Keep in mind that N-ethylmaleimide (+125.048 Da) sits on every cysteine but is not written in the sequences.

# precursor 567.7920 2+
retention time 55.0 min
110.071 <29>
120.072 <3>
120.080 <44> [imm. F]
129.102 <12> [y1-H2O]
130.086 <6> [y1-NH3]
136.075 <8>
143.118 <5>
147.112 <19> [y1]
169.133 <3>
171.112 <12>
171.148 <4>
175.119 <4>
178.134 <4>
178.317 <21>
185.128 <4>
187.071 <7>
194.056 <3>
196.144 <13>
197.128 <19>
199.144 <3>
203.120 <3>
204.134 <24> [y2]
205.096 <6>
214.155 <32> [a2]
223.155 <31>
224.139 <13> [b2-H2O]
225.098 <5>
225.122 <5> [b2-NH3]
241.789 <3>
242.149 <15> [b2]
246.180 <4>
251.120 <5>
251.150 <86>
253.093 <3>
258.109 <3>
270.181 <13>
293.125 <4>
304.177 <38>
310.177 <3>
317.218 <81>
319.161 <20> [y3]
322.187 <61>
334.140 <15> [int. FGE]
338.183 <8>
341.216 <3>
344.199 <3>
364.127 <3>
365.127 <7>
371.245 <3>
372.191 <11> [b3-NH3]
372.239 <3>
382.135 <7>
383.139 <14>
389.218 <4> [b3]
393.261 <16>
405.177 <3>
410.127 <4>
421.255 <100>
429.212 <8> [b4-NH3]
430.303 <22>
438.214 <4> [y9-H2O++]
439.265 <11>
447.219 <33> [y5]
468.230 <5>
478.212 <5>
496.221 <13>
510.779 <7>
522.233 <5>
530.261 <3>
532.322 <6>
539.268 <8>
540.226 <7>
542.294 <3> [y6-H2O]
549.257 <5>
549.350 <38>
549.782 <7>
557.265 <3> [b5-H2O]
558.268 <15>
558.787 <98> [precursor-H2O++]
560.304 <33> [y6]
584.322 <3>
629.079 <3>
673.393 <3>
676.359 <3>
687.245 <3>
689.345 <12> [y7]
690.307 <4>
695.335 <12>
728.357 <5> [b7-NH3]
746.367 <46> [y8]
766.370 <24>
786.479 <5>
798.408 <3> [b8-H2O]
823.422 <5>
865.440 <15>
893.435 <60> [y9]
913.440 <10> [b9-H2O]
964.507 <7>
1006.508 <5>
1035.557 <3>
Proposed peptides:
1. QLFGELGADGK [firm, 99%]
Modifications: none | Monoisotopic mass: 1133.5717 Da | Precursor error: -2.0 ppm | Matched intensity: 37% | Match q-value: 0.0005 | Protein: MFS transporter, major inositol transporter (Rt10032_c12g4742, A0A511KLA8) | Position in protein: 44-54 | Protein's organism: Rhodotorula toruloides | Measured neutral mass: 1133.569 Da

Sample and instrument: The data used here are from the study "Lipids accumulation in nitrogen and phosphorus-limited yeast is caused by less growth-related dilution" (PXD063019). Species in the dataset: Yarrowia lipolytica and Rhodotorula toruloides. The peptides result from digestion with trypsin. Tandem mass spectra were obtained by HCD.